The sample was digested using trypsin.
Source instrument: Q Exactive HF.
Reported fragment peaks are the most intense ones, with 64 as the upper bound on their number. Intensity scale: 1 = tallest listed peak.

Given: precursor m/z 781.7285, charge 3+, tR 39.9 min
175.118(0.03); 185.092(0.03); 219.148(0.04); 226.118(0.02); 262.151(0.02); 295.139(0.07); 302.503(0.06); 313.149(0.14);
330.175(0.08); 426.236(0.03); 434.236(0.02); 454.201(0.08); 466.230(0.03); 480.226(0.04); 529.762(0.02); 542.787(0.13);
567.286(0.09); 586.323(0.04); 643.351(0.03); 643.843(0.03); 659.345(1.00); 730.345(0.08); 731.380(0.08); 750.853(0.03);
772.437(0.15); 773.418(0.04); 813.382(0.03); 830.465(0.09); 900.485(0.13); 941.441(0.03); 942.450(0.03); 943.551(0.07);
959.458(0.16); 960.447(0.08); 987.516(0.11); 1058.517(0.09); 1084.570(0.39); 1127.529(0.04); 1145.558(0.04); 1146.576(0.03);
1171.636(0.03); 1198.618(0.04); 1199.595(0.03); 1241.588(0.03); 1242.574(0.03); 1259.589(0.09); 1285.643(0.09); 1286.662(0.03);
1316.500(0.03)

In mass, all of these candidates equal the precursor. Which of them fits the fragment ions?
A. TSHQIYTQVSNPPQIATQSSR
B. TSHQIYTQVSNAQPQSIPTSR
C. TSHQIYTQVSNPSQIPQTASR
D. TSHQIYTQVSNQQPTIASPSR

Pick C, TSHQIYTQVSNPSQIPQTASR.

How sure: 0.99
Annotated peaks: 175.118 = y1; 185.092 = internal PS; 226.118 = internal PQ; 262.151 = y2; 295.139 = internal PSQ-18; 313.149 = internal PSQ; 330.175 = y6^2; 426.236 = internal PSQI; 434.236 = y4; 454.201 = b4; 480.226 = b8^2; 529.762 = b9^2; 542.787 = y10^2; 567.286 = b5; 659.345 = y6; 730.345 = b6; 772.437 = y7; 813.382 = b7-18; 900.485 = y8; 941.441 = b8-18; 942.450 = b8-17; 959.458 = b8; 987.516 = y9; 1058.517 = b9; 1084.570 = y10; 1127.529 = b10-18; 1145.558 = b10; 1198.618 = y11; 1241.588 = b11-18; 1242.574 = b11-17; 1259.589 = b11; 1285.643 = y12